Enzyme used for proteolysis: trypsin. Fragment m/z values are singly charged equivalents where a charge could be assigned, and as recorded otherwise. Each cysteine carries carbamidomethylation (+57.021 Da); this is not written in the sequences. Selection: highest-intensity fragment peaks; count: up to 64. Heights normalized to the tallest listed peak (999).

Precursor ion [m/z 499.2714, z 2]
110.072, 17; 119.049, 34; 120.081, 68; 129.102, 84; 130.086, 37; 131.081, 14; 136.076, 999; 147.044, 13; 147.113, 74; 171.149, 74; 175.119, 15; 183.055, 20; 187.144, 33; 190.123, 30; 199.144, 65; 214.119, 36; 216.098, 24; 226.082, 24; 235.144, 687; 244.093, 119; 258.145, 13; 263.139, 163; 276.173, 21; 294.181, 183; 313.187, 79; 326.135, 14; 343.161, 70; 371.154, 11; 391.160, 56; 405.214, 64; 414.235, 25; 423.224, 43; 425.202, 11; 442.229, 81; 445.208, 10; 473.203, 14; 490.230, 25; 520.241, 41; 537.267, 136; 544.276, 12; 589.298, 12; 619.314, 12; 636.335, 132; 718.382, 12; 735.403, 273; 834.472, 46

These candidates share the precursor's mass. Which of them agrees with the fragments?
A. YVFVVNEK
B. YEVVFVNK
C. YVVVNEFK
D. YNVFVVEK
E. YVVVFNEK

The answer is C, YVVVNEFK. Matches among the b and y ions: 4 for A, 2 for B, 8 for C, 2 for D and 6 for E.

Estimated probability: 99%
Assigned peaks: 120.08 = imm. F; 129.10 = y1-18; 130.09 = y1-17; 136.08 = imm. Y; 147.11 = y1; 171.15 = int VV-28; 199.14 = int VV; 214.12 = int VN; 216.10 = int NE-28; 226.08 = int NE-18; 235.14 = a2; 244.09 = int NE; 263.14 = b2; 276.17 = y2-18; 294.18 = y2; 313.19 = int VVN; 343.16 = int VNE; 391.16 = int NEF; 405.21 = y3-18; 423.22 = y3; 442.23 = int VVNE; 490.23 = int VNEF; 520.24 = y4-17; 537.27 = y4; 619.31 = y5-17; 636.34 = y5; 718.38 = y6-17; 735.40 = y6; 834.47 = y7